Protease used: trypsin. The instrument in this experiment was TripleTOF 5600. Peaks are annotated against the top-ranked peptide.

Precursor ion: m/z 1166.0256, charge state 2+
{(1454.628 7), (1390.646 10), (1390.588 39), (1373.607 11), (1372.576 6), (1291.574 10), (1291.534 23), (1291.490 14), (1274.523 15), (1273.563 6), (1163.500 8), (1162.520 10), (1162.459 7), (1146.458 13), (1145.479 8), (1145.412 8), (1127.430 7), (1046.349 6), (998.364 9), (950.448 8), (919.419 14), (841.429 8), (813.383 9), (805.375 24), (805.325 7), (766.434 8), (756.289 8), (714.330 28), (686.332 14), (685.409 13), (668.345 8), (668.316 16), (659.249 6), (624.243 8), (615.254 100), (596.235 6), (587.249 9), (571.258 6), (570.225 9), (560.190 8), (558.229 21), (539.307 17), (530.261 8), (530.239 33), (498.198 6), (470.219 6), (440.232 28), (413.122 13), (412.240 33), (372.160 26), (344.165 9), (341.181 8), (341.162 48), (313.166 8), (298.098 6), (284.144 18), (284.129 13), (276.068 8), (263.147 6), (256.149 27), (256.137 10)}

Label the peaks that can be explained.
668.316: y5, 805.375: y6 +H, 919.419: y7 +N, 1291.534: y10 +ENE, 1390.588: y11 +V, 372.160: b3 +[-17.0265]-QYP, 558.229: b4 +W, 615.254: b5 +G, 714.330: b6 +V, 813.383: b7 +V, 1145.479: y9-NH3, 1274.523: y10-NH3, 1372.576: y11-H2O, 344.165: a3, 530.239: a4, 686.332: a6, 341.162: PWG internal, 413.122: HC[+57.0215]D internal, 440.232: PWGV internal, 560.190: HC[+57.0215]DF internal

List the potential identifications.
{"[-17.0265]-QYPWGVVQVENENHC[+57.0215]DFVK": "99%"}

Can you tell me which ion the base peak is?
m/z 615.254, ion b5, the first 5 residues (QYPWG), charge 1+.

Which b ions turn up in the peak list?
b3, b4, b5, b6 and b7.